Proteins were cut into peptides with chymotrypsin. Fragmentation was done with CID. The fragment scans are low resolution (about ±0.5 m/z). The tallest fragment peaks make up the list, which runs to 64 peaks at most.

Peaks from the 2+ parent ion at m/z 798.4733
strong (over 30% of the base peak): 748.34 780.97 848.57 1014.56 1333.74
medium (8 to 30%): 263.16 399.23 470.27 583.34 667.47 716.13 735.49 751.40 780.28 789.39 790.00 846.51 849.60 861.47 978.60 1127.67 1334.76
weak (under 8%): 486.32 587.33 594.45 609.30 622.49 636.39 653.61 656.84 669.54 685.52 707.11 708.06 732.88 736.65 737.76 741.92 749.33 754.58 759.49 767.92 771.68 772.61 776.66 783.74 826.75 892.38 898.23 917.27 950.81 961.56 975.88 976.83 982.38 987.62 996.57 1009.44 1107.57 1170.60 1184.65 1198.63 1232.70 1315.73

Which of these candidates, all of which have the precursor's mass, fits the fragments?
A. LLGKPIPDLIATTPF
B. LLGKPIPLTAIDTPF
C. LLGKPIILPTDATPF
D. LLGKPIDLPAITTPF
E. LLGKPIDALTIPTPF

The answer is C. Count the b and y ions that match: 10 for A, 10 for B, 14 for C, 11 for D and 11 for E.

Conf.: firm
Fragment matches:
- y2, 263.16
- a6, 594.45
- b6, 622.49
- y12 2+, 656.84
- b13 2+, 667.47
- y13 2+, 685.52
- b14 2+, 716.13
- b7, 735.49
- b7 M+1, 736.65
- y14 2+, 741.92
- y7, 748.34
- y7 M+1, 749.33
- precursor-H2O 2+, 789.39
- b8, 848.57
- b8 M+1, 849.60
- y8, 861.47
- y11, 1184.65
- b12, 1232.70
- b13-H2O, 1315.73
- b13, 1333.74
- b13 M+1, 1334.76